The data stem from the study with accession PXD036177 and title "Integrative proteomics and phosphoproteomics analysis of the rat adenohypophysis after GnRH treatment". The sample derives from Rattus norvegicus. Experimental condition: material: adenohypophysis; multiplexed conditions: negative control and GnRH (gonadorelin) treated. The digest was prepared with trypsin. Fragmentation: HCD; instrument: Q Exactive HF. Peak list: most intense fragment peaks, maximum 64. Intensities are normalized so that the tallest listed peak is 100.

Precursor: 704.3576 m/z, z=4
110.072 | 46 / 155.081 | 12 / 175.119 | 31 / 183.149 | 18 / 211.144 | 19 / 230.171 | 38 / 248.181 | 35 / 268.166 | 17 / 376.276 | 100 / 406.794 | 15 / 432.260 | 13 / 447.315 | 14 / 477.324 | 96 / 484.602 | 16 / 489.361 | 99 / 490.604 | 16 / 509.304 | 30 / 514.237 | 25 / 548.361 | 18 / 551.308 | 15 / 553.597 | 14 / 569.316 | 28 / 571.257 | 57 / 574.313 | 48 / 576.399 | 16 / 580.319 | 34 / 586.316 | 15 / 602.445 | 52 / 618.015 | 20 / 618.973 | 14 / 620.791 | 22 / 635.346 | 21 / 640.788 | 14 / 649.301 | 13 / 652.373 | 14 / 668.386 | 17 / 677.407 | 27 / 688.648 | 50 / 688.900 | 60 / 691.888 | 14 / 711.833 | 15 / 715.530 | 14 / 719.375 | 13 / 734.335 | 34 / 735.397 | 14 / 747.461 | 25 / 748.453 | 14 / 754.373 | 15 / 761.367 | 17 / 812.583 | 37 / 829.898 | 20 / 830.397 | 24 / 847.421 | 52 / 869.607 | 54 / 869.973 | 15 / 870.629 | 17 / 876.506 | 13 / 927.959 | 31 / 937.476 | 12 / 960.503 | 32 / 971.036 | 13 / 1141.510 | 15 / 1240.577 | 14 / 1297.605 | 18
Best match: [TMT6plex]-SQEC[Carbamidomethyl]LIPVHVDGDGHC[Carbamidomethyl]LVHAVSR (almost certain)
Theoretical neutral mass: 2813.3904 Da
Precursor mass error: +3.9 ppm
Protein: Deubiquitinating protein VCPIP1 (Vcpip1, Q8CF97)
Location: 203-225
Taxon: Rattus norvegicus
Precursor neutral mass: 2813.401 Da
Stretches of unproven order: S1-C4, P7-V8, D11-L17, A20-S22
Assignments:
847.42	b5
110.07	immonium H
230.17	cleaved tag
734.34	b4
960.50	b6
175.12	y1
927.96	y17^2
569.32	y5
830.40	b5-NH3
829.90	y15^2
668.39	y6
761.37	y14^2
711.83	y13^2
551.31	y5-H2O
618.97	y17^3
553.60	y15^3
432.26	y4